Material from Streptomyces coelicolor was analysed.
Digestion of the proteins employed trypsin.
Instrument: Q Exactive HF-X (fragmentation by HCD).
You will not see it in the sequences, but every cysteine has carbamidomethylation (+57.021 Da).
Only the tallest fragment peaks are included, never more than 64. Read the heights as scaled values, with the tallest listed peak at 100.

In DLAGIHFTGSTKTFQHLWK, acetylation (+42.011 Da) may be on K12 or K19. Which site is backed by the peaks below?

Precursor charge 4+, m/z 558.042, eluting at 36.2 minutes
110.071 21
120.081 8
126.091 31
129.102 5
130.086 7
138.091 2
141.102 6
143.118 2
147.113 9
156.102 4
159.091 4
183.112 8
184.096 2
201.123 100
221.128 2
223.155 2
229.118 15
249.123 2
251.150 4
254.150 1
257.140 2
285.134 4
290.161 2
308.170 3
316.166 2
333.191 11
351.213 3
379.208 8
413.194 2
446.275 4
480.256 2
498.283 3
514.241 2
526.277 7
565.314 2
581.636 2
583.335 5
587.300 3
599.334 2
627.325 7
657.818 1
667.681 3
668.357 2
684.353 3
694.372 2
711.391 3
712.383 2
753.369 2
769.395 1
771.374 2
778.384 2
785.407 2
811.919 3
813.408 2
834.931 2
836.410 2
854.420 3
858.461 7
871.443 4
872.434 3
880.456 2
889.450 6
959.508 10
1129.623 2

The modification lies on K12, hence DLAGIHFTGSTK(+42.01)TFQHLWK. The observation of y1 at 147.113, y2 at 333.191 and y7 at 959.508 is consistent with K12 and inconsistent with K19.

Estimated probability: 0.99
Peak annotations:
ion	m/z
y1	147.113
y2	333.191
y3	446.275
y4	583.335
y5	711.391
y6	858.461
y7	959.508
y7++	480.256
y8	1129.623
y8++	565.314
y13++	811.919
y14++	880.456
y14+++	587.300
y17+++	667.681
b2	229.118
y1-H2O	129.102
y1-NH3	130.086
y2-NH3	316.166
y5-NH3	694.372
y14-H2O++	871.443
a2	201.123
internal-FT-CO	221.128
internal-IH-CO	223.155
internal-FT	249.123
internal-IH	251.150
internal-HF-CO	257.140
internal-HF	285.134
internal-GIH	308.170
internal-QHL	379.208
internal-FQH	413.194
internal-TFQH	514.241
internal-FQHL	526.277
immonium H	110.071
immonium F	120.081
immonium K(ac)-NH3	126.091
immonium K(ac)	143.118
immonium W	159.091